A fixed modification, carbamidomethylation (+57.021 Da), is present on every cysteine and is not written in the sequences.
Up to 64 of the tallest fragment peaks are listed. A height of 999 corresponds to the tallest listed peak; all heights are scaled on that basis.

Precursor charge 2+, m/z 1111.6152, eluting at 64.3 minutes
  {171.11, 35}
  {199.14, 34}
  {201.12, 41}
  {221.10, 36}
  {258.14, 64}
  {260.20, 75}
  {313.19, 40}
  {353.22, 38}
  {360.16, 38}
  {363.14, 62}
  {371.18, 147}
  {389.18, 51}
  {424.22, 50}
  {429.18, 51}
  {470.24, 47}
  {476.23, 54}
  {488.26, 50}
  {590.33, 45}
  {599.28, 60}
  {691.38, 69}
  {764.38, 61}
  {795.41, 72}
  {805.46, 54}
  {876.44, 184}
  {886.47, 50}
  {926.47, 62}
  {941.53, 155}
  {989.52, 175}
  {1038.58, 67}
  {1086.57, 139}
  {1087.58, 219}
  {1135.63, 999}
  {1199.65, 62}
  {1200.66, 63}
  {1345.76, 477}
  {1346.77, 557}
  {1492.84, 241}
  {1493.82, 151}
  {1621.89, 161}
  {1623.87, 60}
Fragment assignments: y2 260.20 | y5 590.33 | y6 691.38 | y8 941.53 | y9 1038.58 | y10 1135.63 | y12 1345.76 | y13 1492.84 | y14 1621.89 | b2 171.11 | b10 1087.58 | b4-H2O 353.22 | int. LS 201.12 | int. GLS 258.14 | int. MVE 360.16 | int. GLSM 389.18 | y12 isotope 1346.77
ID: LGLSMVEFPLPPHLTCAVIK (confidence 99%)
Molecular formula: C103H168N24O26S2; Bond coverage: 10 of 19; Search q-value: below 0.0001; Organism: Homo sapiens; Neutral mass: 2221.216 Da; Order not shown by the fragments: L1-G2, L3-V6, P9-L10, H13-L14, C16-V18, I19-K20

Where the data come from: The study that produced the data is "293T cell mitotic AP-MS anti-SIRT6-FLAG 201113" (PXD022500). The sample under study is from Homo sapiens. Digestion of the proteins employed trypsin. Instrument: Q Exactive HF (fragmentation by HCD).